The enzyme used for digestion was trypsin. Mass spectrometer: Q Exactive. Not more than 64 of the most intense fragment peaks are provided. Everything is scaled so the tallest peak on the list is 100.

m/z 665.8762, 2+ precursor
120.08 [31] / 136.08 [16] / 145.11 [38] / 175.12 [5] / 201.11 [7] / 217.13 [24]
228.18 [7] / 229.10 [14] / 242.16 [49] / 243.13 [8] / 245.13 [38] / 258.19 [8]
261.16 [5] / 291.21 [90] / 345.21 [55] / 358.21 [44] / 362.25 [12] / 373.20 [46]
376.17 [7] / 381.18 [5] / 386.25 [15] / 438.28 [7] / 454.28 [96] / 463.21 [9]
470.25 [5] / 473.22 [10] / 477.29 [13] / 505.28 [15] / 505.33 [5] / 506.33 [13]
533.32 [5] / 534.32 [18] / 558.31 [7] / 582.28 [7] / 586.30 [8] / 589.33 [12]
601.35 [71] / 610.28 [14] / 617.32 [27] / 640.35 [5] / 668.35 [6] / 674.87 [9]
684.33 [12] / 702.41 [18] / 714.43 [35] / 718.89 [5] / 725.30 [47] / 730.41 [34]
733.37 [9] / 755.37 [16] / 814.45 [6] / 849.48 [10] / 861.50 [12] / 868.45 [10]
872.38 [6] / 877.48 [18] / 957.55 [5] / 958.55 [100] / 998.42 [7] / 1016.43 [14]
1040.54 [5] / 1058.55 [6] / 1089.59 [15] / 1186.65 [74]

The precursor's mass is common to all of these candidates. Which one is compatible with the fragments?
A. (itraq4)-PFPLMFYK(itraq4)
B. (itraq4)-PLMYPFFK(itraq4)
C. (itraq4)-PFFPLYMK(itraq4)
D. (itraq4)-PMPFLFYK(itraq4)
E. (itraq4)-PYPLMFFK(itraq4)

Select D ((itraq4)-PMPFLFYK(itraq4)).

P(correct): 99%
Peaks accounted for: {"imm F": 120.08, "imm Y": 136.08, "whole tag": 145.11, "internal MP-CO": 201.11, "internal PF-CO": 217.13, "internal MP": 229.10, "b1": 242.16, "internal PF": 245.13, "internal FL": 261.16, "y1": 291.21, "a2": 345.21, "internal PFL": 358.21, "b2": 373.20, "internal MPF": 376.17, "y2": 454.28, "b3": 470.25, "internal PFLF": 505.28, "a4": 589.33, "y3": 601.35, "b4": 617.32, "internal PFLFY": 668.35, "a5": 702.41, "y4": 714.43, "b5": 730.41, "a6": 849.48, "y5": 861.50, "b6": 877.48, "y6": 958.55, "b7": 1040.54, "y7": 1089.59}